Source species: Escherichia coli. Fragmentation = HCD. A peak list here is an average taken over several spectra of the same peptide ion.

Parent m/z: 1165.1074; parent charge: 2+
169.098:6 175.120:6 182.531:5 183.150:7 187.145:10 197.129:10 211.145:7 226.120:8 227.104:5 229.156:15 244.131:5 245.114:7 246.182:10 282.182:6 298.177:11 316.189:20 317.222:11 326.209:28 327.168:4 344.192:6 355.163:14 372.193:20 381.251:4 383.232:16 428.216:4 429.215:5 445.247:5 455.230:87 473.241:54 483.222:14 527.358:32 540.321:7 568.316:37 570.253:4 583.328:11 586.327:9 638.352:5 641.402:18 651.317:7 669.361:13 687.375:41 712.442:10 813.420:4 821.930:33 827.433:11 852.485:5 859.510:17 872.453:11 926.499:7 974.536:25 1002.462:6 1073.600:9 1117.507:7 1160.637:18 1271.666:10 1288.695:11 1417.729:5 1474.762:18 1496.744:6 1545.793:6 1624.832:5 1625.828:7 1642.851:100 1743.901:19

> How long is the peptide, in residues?
Residue count: 22.

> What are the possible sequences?
- Q(-17.03)FLTLTPAGEQSVDFANPLAVK, 99%

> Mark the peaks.
1642.851 -> y16, 455.230 -> b4-H2O, 473.241 -> b4, 687.375 -> b6, 568.316 -> b5-H2O, 821.930 -> y16(2+), 527.358 -> y5, 974.536 -> y9, 316.189 -> internal-TLT, 372.193 -> b3, 1743.901 -> y17, 1474.762 -> y14, 1160.637 -> y11, 641.402 -> y6, 859.510 -> y8, 383.232 -> internal-LTPA, 229.156 -> y2-NH3, 483.222 -> internal-PAGEQ, 355.163 -> internal-PAGE, 669.361 -> b6-H2O, 1288.695 -> y12, 872.453 -> y17(2+), 298.177 -> internal-TLT-H2O, 317.222 -> y3, 246.182 -> y2, 1271.666 -> y12-NH3, 712.442 -> y7, 1073.600 -> y10, 586.327 -> b5, 226.120 -> internal-PAG, 1625.828 -> y16-NH3, 183.150 -> internal-PL-CO, 211.145 -> internal-PL, 1545.793 -> y15, 282.182 -> internal-PLA, 169.098 -> internal-PA, 1417.729 -> y13, 445.247 -> a4, 1624.832 -> y16-H2O, 570.253 -> internal-PAGEQS, 813.420 -> y16-NH3(2+), 327.168 -> internal-TPAG, 381.251 -> internal-PLAV

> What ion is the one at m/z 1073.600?
m/z 1073.600 is assigned as y10, that is, the last 10 residues (VDFANPLAVK), charge 1+.

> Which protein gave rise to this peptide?
Ribosomal RNA large subunit methyltransferase F (rlmF, P75782), residues 32 to 53.

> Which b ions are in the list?
b3, b4, b5 and b6.

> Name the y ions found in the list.
y2, y3, y5, y6, y7, y8, y9, y10, y11, y12, y13, y14, y15, y16 and y17.